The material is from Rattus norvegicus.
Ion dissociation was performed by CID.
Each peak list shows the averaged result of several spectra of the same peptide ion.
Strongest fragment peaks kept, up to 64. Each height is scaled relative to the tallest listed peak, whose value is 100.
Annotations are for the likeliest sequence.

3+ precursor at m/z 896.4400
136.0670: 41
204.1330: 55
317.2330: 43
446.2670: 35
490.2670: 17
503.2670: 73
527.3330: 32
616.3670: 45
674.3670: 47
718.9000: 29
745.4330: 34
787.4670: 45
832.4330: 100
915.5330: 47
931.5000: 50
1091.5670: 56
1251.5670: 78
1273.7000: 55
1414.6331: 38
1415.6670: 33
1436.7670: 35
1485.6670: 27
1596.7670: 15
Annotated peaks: 204.1330 y2 +GK, 446.2670 y4 +EL, 503.2670 y5 +G, 616.3670 y6 +L, 745.4330 y7 +E, 832.4330 y8 +S, 931.5000 y9 +V, 1091.5670 y10 +C[Carbamidomethyl], 1251.5670 y11 +C[Carbamidomethyl], 1414.6331 y12 +Y, 1485.6670 y13 +A, 527.3330 b5, 674.3670 b6 +F, 787.4670 b7 +L, 915.5330 b8 +Q, 1273.7000 b12, 1436.7670 b13 +Y, 1596.7670 b14 +C[Carbamidomethyl]
Match: TLAQLFLQSEAAYC[Carbamidomethyl]C[Carbamidomethyl]VSELGELGK
Est. probability: 0.99
Next best: n/a
Modified residues: carbamidomethylation on C14 and carbamidomethylation on C15
Molecular formula: C117H187N29O39S2
Theoretical neutral mass: 2686.2982 Da
Residues whose order the peaks leave open: T1-L5, S9-A11, E21-L22, G23-K24